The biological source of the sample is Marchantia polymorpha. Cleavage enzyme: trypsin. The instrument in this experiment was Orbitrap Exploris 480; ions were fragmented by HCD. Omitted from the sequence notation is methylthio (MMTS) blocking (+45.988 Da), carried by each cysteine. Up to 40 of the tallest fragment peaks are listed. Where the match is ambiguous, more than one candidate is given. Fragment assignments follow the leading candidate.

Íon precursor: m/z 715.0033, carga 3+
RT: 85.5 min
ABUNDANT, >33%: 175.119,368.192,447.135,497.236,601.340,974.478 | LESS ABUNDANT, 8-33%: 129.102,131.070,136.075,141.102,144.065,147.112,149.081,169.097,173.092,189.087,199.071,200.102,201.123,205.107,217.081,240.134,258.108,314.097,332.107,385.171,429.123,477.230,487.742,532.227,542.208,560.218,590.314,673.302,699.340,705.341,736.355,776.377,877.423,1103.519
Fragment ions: y1 +K = 147.112; y4 +SQD = 477.230; y5 +L = 590.314; y6 +D = 705.341; y7 +A = 776.377; y8 +T = 877.423; y9 +P = 974.478; y9^2+ = 487.742; y10 +E = 1103.519; b2 +DT = 217.081; b3 +D = 332.107; b4 +D = 447.135; b5 +I = 560.218; b6 +L = 673.302; y1-H2O = 129.102; b2-H2O = 199.071; b3-H2O = 314.097; b4-H2O = 429.123; b5-H2O = 542.208; a2 = 189.087; a5 = 532.227; int PA-CO = 141.102; int PA = 169.097; int TA = 173.092; int AQ = 200.102; int LS = 201.123; int PAA = 240.134; int QE = 258.108; int PAAQ = 368.192; int PTAD = 385.171; int PAAQE = 497.236
Plausible peptides:
1. DTDDILPAAQEPTADLSQDK (99%)
Mods: none; Formula: C89H143N23O38; Precursor mass error: -3.9 ppm; Intensity explained: 73%; Bond coverage: 13 of 19; Source protein: Uncharacterized protein (AXG93_2381s1380, A0A176VQ56); Protein's organism: Marchantia polymorpha; Precursor neutral mass: 2141.988 Da